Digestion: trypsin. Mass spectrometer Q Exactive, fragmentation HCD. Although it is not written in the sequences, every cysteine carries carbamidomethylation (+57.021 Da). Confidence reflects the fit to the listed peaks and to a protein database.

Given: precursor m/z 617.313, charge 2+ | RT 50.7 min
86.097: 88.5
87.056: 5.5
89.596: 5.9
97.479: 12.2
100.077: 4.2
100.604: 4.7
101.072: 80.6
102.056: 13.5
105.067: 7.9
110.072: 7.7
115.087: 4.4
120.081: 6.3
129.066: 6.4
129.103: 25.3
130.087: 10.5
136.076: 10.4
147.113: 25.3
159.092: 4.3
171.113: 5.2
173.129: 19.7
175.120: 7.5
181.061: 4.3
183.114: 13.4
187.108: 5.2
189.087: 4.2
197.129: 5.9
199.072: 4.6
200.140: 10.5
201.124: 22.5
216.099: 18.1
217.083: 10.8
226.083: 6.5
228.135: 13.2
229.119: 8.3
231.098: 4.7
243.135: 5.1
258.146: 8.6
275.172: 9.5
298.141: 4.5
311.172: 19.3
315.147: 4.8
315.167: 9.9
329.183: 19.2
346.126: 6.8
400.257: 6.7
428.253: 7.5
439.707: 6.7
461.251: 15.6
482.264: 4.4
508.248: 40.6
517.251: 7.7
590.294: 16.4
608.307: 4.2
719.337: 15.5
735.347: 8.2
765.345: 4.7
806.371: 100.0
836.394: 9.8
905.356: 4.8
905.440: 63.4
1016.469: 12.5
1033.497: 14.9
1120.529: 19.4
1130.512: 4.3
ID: LSQVSEEWQK
Probability correct: 0.99
Elemental formula: C54H84N14O19 | Stretches of unproven order: none
Assignments:
Imm-L/I	86.097
Imm-Q	101.072
Imm-E	102.056
y1-H2O+	129.103
y1-NH3+	130.087
y1+	147.113
Imm-W	159.092
a2+	173.129
b2-H2O+	183.114
int. VS	187.108
int. SE-CO	189.087
int. SE-H2O	199.072
int. QV-CO	200.140
b2+	201.124
int. SQ	216.099
int. SE	217.083
int. QV	228.135
y2-NH3+	258.146
y2+	275.172
b3-H2O+	311.172
int. WQ	315.147
int. SQV	315.167
b3+	329.183
int. SEE	346.126
a4+	400.257
b4+	428.253
y3+	461.251
y8-H2O++	508.248
y8++	517.251
y4+	590.294
parent-H2O++	608.307
y5+	719.337
y6+	806.371
y7+	905.440
y8-NH3+	1016.469
y8+	1033.497
y9+	1120.529